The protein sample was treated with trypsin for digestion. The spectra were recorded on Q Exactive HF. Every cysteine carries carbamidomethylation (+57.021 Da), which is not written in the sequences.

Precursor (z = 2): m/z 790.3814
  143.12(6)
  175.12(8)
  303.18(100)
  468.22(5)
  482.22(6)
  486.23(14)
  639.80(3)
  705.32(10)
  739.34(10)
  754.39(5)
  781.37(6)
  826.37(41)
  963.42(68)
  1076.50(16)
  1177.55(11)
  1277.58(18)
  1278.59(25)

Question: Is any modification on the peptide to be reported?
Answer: No, there is none to report.

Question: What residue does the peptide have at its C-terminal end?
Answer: Residue: arginine (R).

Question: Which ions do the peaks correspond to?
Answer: [(303.18, "y2"), (963.42, "y8"), (826.37, "y7"), (1278.59, "y11"), (1277.58, "b12"), (1076.50, "y9"), (486.23, "b5-H2O"), (1177.55, "y10"), (705.32, "y12 2+"), (739.34, "y6"), (175.12, "y1"), (781.37, "prec-H2O 2+"), (143.12, "a2"), (482.22, "y8 2+"), (754.39, "b7"), (639.80, "y11 2+")]

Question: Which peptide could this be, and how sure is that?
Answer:
#1 GIMTTIHSYTGDQR: confident